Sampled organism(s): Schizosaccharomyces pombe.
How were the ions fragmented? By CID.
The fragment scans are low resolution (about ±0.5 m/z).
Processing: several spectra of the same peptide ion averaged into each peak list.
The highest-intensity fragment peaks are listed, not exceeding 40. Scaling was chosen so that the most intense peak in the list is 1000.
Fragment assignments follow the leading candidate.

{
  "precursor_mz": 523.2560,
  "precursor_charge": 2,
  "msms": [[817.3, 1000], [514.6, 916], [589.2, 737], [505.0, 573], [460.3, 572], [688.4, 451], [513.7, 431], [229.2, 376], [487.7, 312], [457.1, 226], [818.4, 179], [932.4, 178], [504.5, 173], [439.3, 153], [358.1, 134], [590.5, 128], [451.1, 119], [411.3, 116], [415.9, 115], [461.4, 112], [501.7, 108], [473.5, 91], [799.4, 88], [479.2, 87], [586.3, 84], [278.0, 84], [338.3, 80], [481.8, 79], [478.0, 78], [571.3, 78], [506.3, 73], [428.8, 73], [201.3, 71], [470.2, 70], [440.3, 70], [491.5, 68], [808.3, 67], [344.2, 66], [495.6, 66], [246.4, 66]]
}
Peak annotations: 460.3 is y4 | 589.2 is y5 | 688.4 is y6 | 817.3 is y7 | 932.4 is y8 | 229.2 is b2 | 358.1 is b3 | 457.1 is b4 | 586.3 is b5 | 571.3 is y5-H2O | 799.4 is y7-H2O | 439.3 is b4-H2O | 201.3 is a2 | 514.6 is p-H2O++ | 461.4 is y4 isotope | 818.4 is y7 isotope
Putative IDs:
- IDEVEPSEK	99%
Modified residues: none | Monoisotopic mass: 1044.4975 Da | Source protein: Probable choline-phosphate cytidylyltransferase (SPCC1827.02c, O74975) | Taxon: Schizosaccharomyces pombe | Residues the ladder does not order: P6-K9